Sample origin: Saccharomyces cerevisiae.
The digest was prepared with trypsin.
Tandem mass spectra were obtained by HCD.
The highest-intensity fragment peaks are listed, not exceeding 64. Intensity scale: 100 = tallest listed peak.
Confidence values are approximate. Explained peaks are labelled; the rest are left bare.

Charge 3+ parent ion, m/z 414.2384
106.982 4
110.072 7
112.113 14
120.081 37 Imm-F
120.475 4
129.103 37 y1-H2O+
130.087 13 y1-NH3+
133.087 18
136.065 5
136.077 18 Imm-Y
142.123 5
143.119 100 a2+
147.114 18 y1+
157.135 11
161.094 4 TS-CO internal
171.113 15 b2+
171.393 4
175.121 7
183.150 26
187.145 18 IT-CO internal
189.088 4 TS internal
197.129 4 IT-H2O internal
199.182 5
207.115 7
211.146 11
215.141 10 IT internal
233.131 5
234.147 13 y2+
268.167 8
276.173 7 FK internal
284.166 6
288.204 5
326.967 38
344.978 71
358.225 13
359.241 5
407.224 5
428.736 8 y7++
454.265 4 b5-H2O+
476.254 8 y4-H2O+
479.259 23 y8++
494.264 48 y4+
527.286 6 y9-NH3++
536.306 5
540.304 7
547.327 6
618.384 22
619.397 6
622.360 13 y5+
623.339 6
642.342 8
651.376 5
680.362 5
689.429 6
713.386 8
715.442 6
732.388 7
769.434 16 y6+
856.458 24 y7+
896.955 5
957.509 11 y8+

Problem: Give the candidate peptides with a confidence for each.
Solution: GLITSFKPYSK
Confidence: secure, 99%
Not ruled out: none

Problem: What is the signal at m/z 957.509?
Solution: The identity of the m/z 957.509 peak is y8+: the last 8 residues (TSFKPYSK), charge 1+.

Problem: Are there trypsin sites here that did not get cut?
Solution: None were missed.